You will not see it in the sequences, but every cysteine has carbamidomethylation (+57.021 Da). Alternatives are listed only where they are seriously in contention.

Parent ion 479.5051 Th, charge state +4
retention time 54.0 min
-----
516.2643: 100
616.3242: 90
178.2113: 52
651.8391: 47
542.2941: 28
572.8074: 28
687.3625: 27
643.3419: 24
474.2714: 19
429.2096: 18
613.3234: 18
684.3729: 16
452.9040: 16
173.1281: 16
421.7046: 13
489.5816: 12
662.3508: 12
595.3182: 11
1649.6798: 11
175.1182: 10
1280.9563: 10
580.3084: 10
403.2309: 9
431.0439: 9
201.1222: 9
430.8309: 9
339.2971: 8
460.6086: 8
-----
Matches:
* K(gg)GEIAASIATHMRPYR, highly likely
Mods: a diglycine remnant of ubiquitin on K1; Molecular formula: C82H135N27O24S; Bonds covered: 7 of 15; Protein match: Protein SCO1 homolog, mitochondrial (SCO1, O75880); Position in protein: 283-298; Precursor neutral mass: 1913.991 Da
Fragment assignments: 516.2643 is y(8)++ | 616.3242 is y(10)++ | 651.8391 is y(11)++ | 542.2941 is b(4) | 572.8074 is y(9)++ | 687.3625 is y(12)++ | 429.2096 is b(3) | 613.3234 is b(5) | 684.3729 is b(6) | 173.1281 is internal SI-CO | 421.7046 is y(6)-NH3++ | 595.3182 is b(5)-H2O | 175.1182 is y(1) | 201.1222 is internal SI

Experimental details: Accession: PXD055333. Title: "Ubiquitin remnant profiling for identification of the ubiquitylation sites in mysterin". The sample was prepared from Homo sapiens. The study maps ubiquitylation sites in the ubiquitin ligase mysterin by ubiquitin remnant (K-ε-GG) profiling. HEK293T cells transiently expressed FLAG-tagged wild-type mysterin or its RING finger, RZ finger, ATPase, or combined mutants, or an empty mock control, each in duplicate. Digestion protease: trypsin. Spectra were acquired by HCD fragmentation; the instrument was Orbitrap Fusion Lumos.